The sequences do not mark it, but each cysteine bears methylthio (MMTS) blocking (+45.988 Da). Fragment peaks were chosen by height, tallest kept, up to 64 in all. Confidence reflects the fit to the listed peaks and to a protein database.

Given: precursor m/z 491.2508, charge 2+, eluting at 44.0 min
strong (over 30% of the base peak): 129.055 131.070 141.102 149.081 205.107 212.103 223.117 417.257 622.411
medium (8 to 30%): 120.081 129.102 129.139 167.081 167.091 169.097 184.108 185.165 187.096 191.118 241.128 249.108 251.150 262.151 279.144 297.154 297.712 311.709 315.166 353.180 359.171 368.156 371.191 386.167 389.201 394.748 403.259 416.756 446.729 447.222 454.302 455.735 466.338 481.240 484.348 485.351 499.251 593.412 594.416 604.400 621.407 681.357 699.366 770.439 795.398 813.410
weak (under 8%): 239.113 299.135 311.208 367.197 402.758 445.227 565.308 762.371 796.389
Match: APNSILHTE (confidence 0.99)
Modifications: none
Calculated mass: 980.4927 Da
Precursor mass error: -5.8 ppm
Intensity explained: 24%
Bonds covered: 6 of 8
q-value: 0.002
Observed mass: 980.487 Da
Cleavage: one end was not made by the enzyme
Order taken from the database: S4-I5, T8-E9
Marked peaks: 141.102 a2 | 169.097 b2 | 249.108 y2 | 297.154 int. NSI-H2O | 299.135 int. PNS | 315.166 int. NSI | 368.156 y3-H2O | 386.167 y3 | 446.729 y8-H2O²⁺ | 447.222 y8-NH3²⁺ | 455.735 y8²⁺ | 481.240 y4-H2O | 499.251 y4 | 681.357 y6-H2O | 699.366 y6 | 795.398 y7-H2O | 796.389 y7-NH3 | 813.410 y7

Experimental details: The sample was sourced from Marchantia polymorpha. Cleaved with trypsin. Peptides were fragmented with HCD and the spectra were recorded on Orbitrap Exploris 480.